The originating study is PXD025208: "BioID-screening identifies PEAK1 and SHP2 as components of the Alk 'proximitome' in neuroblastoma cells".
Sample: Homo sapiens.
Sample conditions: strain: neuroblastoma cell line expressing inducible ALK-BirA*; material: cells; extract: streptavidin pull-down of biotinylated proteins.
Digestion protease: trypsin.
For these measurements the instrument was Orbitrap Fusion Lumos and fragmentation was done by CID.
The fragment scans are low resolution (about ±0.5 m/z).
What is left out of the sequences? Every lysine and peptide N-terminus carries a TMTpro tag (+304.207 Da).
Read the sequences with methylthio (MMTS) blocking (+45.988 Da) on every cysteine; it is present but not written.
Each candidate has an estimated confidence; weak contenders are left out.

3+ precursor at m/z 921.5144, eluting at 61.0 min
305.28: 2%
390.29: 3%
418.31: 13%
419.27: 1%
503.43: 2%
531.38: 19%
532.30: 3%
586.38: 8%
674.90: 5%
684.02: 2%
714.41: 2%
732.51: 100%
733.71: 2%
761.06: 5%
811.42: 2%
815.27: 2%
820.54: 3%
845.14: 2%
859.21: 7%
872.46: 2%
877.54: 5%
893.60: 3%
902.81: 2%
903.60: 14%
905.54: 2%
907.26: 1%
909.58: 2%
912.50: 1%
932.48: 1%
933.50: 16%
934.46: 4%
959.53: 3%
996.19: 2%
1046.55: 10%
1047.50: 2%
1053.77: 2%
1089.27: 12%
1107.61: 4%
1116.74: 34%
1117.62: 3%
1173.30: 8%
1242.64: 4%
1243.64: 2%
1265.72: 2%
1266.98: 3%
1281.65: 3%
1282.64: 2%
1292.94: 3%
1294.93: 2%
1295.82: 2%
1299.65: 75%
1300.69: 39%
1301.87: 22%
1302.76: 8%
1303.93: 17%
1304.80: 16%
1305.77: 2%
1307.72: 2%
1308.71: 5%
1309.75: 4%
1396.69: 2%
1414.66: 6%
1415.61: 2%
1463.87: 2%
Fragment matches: 586.38 is y6; 714.41 is y8 +GA; 872.46 is y10 +GT; 959.53 is y11 +S; 1046.55 is y12 +S; 1242.64 is y14 +PV; 1299.65 is y15 +G; 1414.66 is y16 +N(+0.98); 996.19 is y19++ +SGK; 1116.74 is y22++ +PGS; 1173.30 is y23++ +I; 418.31 is b1 +L; 531.38 is b2 +I; 674.90 is b8++; 1463.87 is b9 +N(+0.98); 732.51 is b9++; 761.06 is b10++ +G; 859.21 is b12++ +PV; 1089.27 is b18++; 1294.93 is b23++; 1281.65 is y15-H2O; 1107.61 is y22-H2O++; 893.60 is b13-H2O++; 390.29 is a1; 419.27 is b1 13C; 532.30 is b2 13C; 1047.50 is y12 13C; 1243.64 is y14 13C; 1300.69 is y15 13C; 1415.61 is y16 13C
Peptide: LIPGSSGKN(+0.98)GPVSSGTGAPGSLGR (almost certain, 99%)
Mods: deamidation on N9
Monoisotopic mass: 2761.5220 Da
Bonds covered: 12 of 23
Residues the ladder does not order: P3-S5, S6-K8, P11-V12, G15-T16, G17-A18, P19-G23